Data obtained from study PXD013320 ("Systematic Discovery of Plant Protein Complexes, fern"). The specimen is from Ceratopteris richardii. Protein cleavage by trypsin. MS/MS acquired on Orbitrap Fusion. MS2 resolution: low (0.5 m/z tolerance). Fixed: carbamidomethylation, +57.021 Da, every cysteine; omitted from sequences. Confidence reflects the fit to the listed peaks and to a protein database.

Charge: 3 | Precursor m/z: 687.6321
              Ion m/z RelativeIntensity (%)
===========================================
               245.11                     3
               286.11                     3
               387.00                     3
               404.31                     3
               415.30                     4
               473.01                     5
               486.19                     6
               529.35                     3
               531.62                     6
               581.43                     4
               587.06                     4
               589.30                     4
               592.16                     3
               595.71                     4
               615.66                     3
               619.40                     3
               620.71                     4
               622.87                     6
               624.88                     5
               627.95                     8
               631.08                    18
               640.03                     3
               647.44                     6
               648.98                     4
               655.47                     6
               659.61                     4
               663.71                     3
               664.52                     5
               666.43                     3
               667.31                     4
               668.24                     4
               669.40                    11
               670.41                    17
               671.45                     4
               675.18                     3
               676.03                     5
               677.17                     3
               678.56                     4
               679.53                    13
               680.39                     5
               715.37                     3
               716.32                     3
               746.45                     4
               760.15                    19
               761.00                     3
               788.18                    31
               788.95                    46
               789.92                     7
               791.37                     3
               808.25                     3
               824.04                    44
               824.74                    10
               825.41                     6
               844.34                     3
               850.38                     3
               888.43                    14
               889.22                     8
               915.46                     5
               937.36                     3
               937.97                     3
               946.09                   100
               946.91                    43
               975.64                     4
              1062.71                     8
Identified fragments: b3 = 286.11, b5 = 486.19, y9++ = 529.35, b11++ = 627.95, y16+++ = 631.08, y11++ = 679.53, y12++ = 760.15, y13++ = 788.18, y14++ = 824.04, y15++ = 888.43, b16++ = 915.46, y16++ = 946.09
Plausible peptides: {"AVDEAGCDWIHVDVM[Oxidation]DGR": 0.98}
Modified residues: oxidation on M15
Molecular formula: C85H129N25O31S2
Monoisotopic mass: 2059.8728 Da
Error: +0.8 ppm
Intensity explained: 45%
Backbone bonds with an ion: 9 of 17
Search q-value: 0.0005
Species: Ceratopteris richardii
Order taken from the database: A1-V2, D8-W9, I10-H11, V12-D16, G17-R18